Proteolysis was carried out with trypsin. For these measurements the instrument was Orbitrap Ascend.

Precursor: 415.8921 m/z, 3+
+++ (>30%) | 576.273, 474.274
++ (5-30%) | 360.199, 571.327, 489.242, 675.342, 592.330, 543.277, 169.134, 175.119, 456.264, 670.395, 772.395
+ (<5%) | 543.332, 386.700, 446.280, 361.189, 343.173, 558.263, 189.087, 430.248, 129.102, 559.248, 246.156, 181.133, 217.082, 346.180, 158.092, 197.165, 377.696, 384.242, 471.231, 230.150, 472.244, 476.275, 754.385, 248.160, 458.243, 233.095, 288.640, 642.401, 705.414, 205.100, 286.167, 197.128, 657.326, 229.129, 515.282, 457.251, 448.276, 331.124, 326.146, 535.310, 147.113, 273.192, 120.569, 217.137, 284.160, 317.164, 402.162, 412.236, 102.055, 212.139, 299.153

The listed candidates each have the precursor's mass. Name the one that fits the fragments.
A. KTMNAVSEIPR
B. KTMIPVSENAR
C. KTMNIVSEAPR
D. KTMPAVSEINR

Candidate B. b and y ions that find a matching peak: 3 for A, 15 for B, 4 for C and 4 for D.

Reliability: confident, 99%
Peak labels:
imm E: 102.055
y1-NH3: 158.092
int(PV-CO): 169.134
y1: 175.119
int(SE-CO): 189.087
int(PV): 197.128
int(TM-CO): 205.100
b2-H2O: 212.139
int(SE): 217.082
y2-NH3: 229.129
b2: 230.150
int(TM): 233.095
y2: 246.156
int(PVS): 284.160
b5++: 286.167
y5++: 288.640
int(SEN): 331.124
y3-NH3: 343.173
int(TMI): 346.180
y3: 360.199
b3: 361.189
y7-H2O++: 377.696
y7++: 386.700
int(SENA): 402.162
a4: 446.280
b4-H2O: 456.264
b4-NH3: 457.251
y4-H2O: 471.231
b4: 474.274
y4: 489.242
a5: 543.332
y5-H2O: 558.263
y5-NH3: 559.248
b5: 571.327
y5: 576.273
a6: 642.401
y6-H2O: 657.326
b6: 670.395
y6: 675.342
y7-H2O: 754.385
y7: 772.395
Probable co-eluting peptide: KEDVAIGSSITK, 3+, precursor 416.57. Ions: y1 147.113, y2 248.160, y4 448.276, y5 535.310, b5 543.277, y6 592.330, y7 705.414